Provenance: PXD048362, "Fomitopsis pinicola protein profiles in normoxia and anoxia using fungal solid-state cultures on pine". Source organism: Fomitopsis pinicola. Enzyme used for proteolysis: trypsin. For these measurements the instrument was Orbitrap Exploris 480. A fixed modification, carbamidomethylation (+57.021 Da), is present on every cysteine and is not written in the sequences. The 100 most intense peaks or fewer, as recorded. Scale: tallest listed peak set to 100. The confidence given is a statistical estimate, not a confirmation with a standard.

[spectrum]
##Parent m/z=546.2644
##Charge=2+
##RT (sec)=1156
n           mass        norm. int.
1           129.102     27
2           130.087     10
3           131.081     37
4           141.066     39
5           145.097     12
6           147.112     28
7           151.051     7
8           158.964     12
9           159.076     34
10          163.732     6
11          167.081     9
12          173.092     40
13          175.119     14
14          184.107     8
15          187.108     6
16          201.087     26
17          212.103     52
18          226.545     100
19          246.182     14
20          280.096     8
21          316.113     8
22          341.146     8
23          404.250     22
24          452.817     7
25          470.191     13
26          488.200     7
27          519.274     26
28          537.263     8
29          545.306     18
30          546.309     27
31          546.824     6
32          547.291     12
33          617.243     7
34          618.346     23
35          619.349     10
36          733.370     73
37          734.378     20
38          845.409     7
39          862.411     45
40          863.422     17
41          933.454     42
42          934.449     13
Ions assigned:
- y1, 147.112
- y2, 246.182
- y4, 404.250
- y5, 519.274
- y6, 618.346
- y7, 733.370
- y8, 862.411
- y9, 933.454
- b2, 159.076
- y1-18, 129.102
- y1-17, 130.087
- b2-18, 141.066
- b3-18, 212.103
- b4-18, 341.146
- a2, 131.081
- precursor-18(2+), 537.263
- int TA-28, 145.097
- int TA, 173.092
- int AE, 201.087
- int AED, 316.113
- y6+i, 619.349
- y7+i, 734.378
- y8+i, 863.422
Suggested sequence: GTAEDVDSAVK
Assignment confidence: almost certain, 99%
Modifications: none
Intensity explained: 68%
Cleavages seen: 8 of 10
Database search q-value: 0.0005
Precursor neutral mass: 1090.514 Da
Order not fixed by the main ion series: G1-T2, S8-A9